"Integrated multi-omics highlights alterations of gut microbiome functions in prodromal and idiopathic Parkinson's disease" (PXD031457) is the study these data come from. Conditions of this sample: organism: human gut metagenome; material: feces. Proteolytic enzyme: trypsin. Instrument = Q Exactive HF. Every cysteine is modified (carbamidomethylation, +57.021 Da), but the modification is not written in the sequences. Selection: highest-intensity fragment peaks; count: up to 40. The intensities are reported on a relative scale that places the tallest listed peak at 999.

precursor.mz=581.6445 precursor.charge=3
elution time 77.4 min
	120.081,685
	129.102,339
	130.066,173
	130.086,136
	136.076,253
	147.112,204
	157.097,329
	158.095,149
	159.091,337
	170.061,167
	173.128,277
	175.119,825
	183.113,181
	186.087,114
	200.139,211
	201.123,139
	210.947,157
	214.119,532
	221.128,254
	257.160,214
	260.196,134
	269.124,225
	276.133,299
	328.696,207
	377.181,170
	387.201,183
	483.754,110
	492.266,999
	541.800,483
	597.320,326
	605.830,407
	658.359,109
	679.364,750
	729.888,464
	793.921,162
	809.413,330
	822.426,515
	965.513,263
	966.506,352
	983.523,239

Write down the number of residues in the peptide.
The peptide has 16 residues.

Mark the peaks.
mz,ion
175.119,y1
387.201,y3
328.696,y5^2+
983.523,y8
492.266,y8^2+
541.800,y9^2+
605.830,y10^2+
679.364,y11^2+
729.888,y12^2+
793.921,y14^2+
822.426,y15^2+
157.097,b2
214.119,b3
158.095,y1-NH3
965.513,y8-H2O
966.506,y8-NH3
483.754,y8-NH3^2+
597.320,y10-NH3^2+
129.102,a2
186.087,GGA internal
276.133,FQ internal
377.181,TFQ internal
120.081,Imm-F

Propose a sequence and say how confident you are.
VGGATFQVPTEIRPDR (almost certain, 99%)

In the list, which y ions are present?
y1, y3, y5, y8, y9, y10, y11, y12, y14 and y15.

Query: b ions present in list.
b2 and b3.

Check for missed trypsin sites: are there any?
Missed sites: 0.